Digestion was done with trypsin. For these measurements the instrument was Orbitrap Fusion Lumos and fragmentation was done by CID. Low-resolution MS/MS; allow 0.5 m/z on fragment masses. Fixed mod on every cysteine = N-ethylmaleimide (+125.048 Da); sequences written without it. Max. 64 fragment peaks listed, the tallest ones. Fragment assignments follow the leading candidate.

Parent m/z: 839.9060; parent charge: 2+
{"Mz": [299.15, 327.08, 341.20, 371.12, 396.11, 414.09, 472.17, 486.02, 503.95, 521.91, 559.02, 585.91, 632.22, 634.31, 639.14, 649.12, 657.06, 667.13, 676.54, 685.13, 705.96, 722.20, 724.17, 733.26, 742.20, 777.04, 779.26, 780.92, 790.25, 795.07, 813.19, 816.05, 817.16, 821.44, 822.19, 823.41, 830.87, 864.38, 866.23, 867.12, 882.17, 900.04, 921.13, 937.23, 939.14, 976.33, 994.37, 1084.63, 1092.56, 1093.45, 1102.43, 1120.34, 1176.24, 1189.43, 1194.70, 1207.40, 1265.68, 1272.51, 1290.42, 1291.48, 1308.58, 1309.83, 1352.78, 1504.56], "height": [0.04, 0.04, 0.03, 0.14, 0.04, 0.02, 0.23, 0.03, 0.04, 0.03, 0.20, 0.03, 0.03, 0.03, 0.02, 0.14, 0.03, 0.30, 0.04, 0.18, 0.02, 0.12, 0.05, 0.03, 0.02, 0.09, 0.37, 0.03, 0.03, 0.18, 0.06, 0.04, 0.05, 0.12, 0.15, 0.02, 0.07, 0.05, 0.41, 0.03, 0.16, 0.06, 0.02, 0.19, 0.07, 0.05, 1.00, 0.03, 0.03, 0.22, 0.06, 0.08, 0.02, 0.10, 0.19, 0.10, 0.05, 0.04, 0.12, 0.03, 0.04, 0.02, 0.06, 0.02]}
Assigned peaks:
371.12	y3
472.17	y4
559.02	y5
722.20	y6
779.26	y7
866.23	y8
937.23	y9
994.37	y10
1093.45	y11
327.08	b2
414.09	b3
685.13	b6
742.20	b7
813.19	b8
1120.34	b11
1207.40	b12
1308.58	b13
1504.56	b15
976.33	y10-H2O
396.11	b3-H2O
667.13	b6-H2O
724.17	b7-H2O
882.17	b9-H2O
1102.43	b11-H2O
1189.43	b12-H2O
1290.42	b13-H2O
830.87	precursor-H2O++
867.12	y8 isotope
1291.48	b13-H2O isotope
Putative peptide: YYSATVGASGYSTPVR
Estimated probability: 99%
Calculated monoisotopic mass: 1677.7999 Da; Matched intensity: 70%; Cleavages seen: 12 of 15; Measured neutral mass: 1677.797 Da; Order not shown by the fragments: A4-T5, P14-V15